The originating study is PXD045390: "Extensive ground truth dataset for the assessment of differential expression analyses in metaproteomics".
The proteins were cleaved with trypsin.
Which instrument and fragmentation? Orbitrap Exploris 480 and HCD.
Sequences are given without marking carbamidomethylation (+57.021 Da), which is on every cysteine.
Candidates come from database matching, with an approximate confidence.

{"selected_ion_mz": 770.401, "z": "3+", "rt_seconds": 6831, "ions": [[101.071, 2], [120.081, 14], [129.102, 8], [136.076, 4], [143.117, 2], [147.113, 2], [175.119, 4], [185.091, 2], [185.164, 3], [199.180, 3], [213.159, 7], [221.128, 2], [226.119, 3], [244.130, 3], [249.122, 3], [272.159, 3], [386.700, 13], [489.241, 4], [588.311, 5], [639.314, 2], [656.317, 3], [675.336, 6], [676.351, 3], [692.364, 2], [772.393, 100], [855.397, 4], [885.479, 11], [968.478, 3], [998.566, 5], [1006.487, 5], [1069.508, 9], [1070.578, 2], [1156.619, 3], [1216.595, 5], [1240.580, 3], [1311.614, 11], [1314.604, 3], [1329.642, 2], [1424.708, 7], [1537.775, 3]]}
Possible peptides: {"DKVTFTGQEFSALLPSVANER": "99%"}
Mods: none; Theoretical neutral mass: 2308.1699 Da; Matched intensity: 78%; Bonds covered: 12 of 20; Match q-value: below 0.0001; Measured neutral mass: 2308.181 Da; Order taken from the database: D1-K2, V3-T6, G7-E9, A18-E20
Assignments:
  175.119 y1
  489.241 y4
  588.311 y5
  675.336 y6
  772.393 y7
  386.700 y7++
  885.479 y8
  998.566 y9
  1156.619 y11
  244.130 b2
  692.364 b6
  1006.487 b9
  1240.580 b11
  1311.614 b12
  656.317 b12++
  1424.708 b13
  1537.775 b14
  226.119 b2-H2O
  185.091 int(PS)
  221.128 int(TF-CO)
  249.122 int(TF)
  272.159 int(SAL)
  101.071 Q immonium
  120.081 F immonium